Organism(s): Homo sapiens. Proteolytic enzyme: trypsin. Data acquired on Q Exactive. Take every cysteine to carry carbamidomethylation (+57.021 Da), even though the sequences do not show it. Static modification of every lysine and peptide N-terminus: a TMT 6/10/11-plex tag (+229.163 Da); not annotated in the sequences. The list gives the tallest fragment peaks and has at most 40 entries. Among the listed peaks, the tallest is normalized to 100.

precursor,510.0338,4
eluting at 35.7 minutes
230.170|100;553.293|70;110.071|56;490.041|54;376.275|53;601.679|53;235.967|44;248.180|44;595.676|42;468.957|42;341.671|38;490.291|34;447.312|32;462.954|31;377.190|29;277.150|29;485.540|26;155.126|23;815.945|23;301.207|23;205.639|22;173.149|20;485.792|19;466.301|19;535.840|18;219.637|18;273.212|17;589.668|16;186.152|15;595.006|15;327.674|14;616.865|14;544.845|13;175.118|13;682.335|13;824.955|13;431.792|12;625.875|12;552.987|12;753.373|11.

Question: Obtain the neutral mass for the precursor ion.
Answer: 2036.106 Da, where the mass equals 4 times (m/z − 1.00728).

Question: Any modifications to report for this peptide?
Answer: Yes: phosphorylation on S8.

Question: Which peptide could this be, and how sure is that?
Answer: AHDEAVRS(+79.97)EKK
How sure: 0.99

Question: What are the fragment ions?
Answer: whole tag = 230.170 | b3 = 553.293 | imm(H) = 110.071 | y1 = 376.275 | b4++ = 341.671 | b5++ = 377.190 | b3++ = 277.150 | precursor-H3PO4++++ = 485.540 | b1 = 301.207 | precursor-H3PO4++++ isotope = 485.792 | y4-H3PO4++ = 466.301 | b2++ = 219.637 | a1 = 273.212 | b4 = 682.335 | y3++ = 431.792 | b5 = 753.373

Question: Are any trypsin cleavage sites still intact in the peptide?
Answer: 2, namely after R7 and K10.

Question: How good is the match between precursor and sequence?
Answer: The calculated m/z comes out at 510.0329, for an error of +1.8 ppm.